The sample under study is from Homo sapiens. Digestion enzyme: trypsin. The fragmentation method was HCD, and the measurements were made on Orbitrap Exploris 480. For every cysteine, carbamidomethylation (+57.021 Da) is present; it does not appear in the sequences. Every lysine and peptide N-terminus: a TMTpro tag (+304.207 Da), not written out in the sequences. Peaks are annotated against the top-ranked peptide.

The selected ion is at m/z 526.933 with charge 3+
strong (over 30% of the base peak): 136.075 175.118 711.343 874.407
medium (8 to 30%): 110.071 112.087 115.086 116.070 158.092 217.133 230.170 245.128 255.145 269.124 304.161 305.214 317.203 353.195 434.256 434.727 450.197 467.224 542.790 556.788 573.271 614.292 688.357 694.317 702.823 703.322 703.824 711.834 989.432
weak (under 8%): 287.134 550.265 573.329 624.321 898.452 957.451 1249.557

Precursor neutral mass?
M = (m/z − 1.00728) × 3 = 1577.777 Da.

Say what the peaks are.
112.087	immonium R-NH3
136.075	immonium Y
158.092	y1-NH3
175.118	y1
217.133	PF-CO internal
245.128	PF internal
287.134	y2-NH3
304.161	y2
305.214	cleaved tag
353.195	b3^2
434.256	b1
434.727	b4^2
450.197	y3-NH3
467.224	y3
556.788	b6^2
573.271	y8^2
573.329	b2-NH3
614.292	y4
688.357	b3-NH3
694.317	y5-NH3
711.343	y5
874.407	y6
989.432	y7

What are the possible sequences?
#1 ERDYPFYER	0.99